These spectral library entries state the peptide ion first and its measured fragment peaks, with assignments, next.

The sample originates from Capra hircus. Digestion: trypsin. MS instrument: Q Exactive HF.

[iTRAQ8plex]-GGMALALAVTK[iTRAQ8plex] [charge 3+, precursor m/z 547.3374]
104.053	46	imm. M
129.102	65	?
143.118	54	?
145.101	72	?
147.109	120	?
149.116	40	?
157.134	96	internal AL-CO
185.129	114	internal AL
201.182	233	?
203.184	110	?
205.191	72	?
219.193	224	?
221.194	109	?
223.202	60	?
256.167	38	?
305.209	66	whole tag
311.168	168	?
362.232	61	b1
367.711	160	?
392.241	42	?
403.228	64	?
419.253	106	b2
434.254	53	?
451.314	344	y1
505.329	47	?
508.338	51	?
522.296	82	a3
550.292	385	b3
552.363	441	y2
593.334	78	a4
620.327	58	?
621.330	999	b4
651.430	164	y3
706.421	71	a5
722.472	115	y4
734.414	634	b5
804.456	38	?
805.451	694	b6
918.543	81	?
989.576	51	b8
Certainty: 99%

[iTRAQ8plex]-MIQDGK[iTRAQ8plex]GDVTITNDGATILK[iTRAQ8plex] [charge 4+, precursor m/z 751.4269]
101.071	85	imm. Q
139.087	73	?
141.092	111	?
145.101	127	?
147.109	200	?
149.117	68	?
187.144	312	?
201.183	300	?
203.184	283	?
205.190	128	?
215.141	115	?
219.194	260	?
221.195	253	?
223.201	114	?
230.078	80	internal ND
305.209	160	whole tag
436.249	470	b1
450.313	68	?
451.314	788	y1
549.335	213	b2
563.396	72	?
564.399	999	y2
641.373	166	b6 2+
677.504	152	?
726.893	86	?
727.397	733	b8 2+
776.932	313	b9 2+
777.419	109	?
778.531	157	y4
792.419	246	b4
805.450	112	?
818.450	361	b10-H2O 2+
827.455	415	b10 2+
870.003	80	?
874.992	105	b11-H2O 2+
883.998	198	b11 2+
925.516	86	b12-H2O 2+
1049.060	98	b14 2+
1077.568	85	b15 2+
1149.585	69	?
Certainty: 99%

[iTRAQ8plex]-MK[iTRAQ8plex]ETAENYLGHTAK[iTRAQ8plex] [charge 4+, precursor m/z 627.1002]
110.071	999	imm. H
136.076	394	imm. Y
139.086	68	?
141.092	101	?
145.100	115	?
147.109	165	?
159.104	81	?
167.093	121	internal GH-CO
175.119	81	?
195.088	154	internal GH
201.183	296	?
203.184	265	?
205.190	119	?
219.193	211	?
221.194	188	?
223.201	87	?
305.209	119	whole tag
371.729	110	y4-H2O 2+
426.268	94	b2-NH3 2+
434.775	93	b2 2+
436.251	106	b1
451.315	204	y1
499.298	116	b3 2+
522.351	222	y2
549.820	84	b4 2+
550.332	64	?
557.316	88	?
567.363	144	?
585.340	119	b5 2+
623.400	229	y3
649.862	249	b6 2+
692.887	79	?
706.378	93	?
706.882	722	b7 2+
767.480	95	?
774.417	206	?
788.415	183	b8 2+
817.480	119	y5
1029.572	82	?
1108.560	75	?
Certainty: 99%

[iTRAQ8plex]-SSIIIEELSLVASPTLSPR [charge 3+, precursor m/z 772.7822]
102.055	224	imm. E
183.113	54	internal SI-H2O
201.123	92	internal SI
215.140	68	internal TL
225.124	93	internal IE-H2O
227.415	93	?
243.134	158	internal IE
255.145	112	y2-NH3
259.094	138	internal EE
272.173	137	y2
294.145	79	?
312.157	75	?
342.179	63	y3-NH3
353.224	171	?
359.204	72	y3
372.177	85	internal IEE
392.241	74	b1
399.227	51	?
409.768	182	?
423.190	53	?
461.263	76	b2-H2O
474.284	123	?
479.273	121	b2
564.358	105	a3
574.345	88	b3-H2O
591.358	62	?
592.356	564	b3
670.389	370	y6
677.440	46	?
704.442	64	?
705.441	999	b4
757.419	476	y7
818.525	458	b5
828.458	641	y8
927.526	433	y9
947.567	417	b6
1040.608	95	y10
1076.607	354	b7
1127.640	189	y11
1258.725	162	b9-H2O
Certainty: 99%

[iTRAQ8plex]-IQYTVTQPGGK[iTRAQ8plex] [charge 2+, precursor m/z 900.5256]
101.071	84	imm. Q
110.072	215	?
127.086	112	?
136.076	216	imm. Y
139.087	188	?
141.093	179	?
143.108	82	?
145.100	266	?
147.109	339	?
149.117	111	?
159.104	118	?
163.111	84	?
171.213	82	?
201.183	560	?
203.184	330	?
205.191	196	?
219.193	217	?
221.194	228	?
223.202	90	?
227.430	177	?
266.125	119	?
305.209	303	whole tag
390.300	220	a1
418.293	766	b1
451.314	283	y1
538.346	128	?
546.353	478	b2
553.256	132	?
662.409	999	y4
681.423	98	a3
709.412	198	b3
773.452	112	?
792.454	155	b4-H2O
810.459	272	b4
891.519	175	y6
909.530	187	b5
992.568	136	b6-H2O
1010.591	90	?
1138.624	128	b7
1495.820	117	?
Certainty: 99%

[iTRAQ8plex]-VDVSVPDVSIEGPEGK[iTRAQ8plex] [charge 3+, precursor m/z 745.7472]
127.087	257	internal GP-CO
133.043	346	?
136.076	380	?
145.101	213	?
147.109	218	?
155.081	208	internal GP
173.129	246	?
185.092	197	internal PD-CO
199.108	175	internal PE-CO
201.182	402	?
203.184	220	?
213.087	866	internal PD
219.192	289	?
221.194	199	?
227.102	191	internal PE
284.124	175	internal EGP
302.116	405	?
305.208	279	whole tag
312.156	209	internal VPD
367.719	316	y4 2+
381.177	483	?
399.187	201	internal SVPD
404.277	524	b1
451.314	403	y1
508.336	783	y2
519.304	922	b2
618.373	445	b3
637.378	278	y3
687.394	739	b4-H2O
705.405	841	b4
734.432	415	y4
776.477	201	a5
786.462	622	b5-H2O
791.452	556	y5
804.472	999	b5
920.491	204	y6
939.501	179	?
1016.552	306	b7
1184.646	189	b9-H2O
1186.649	220	?
Certainty: 99%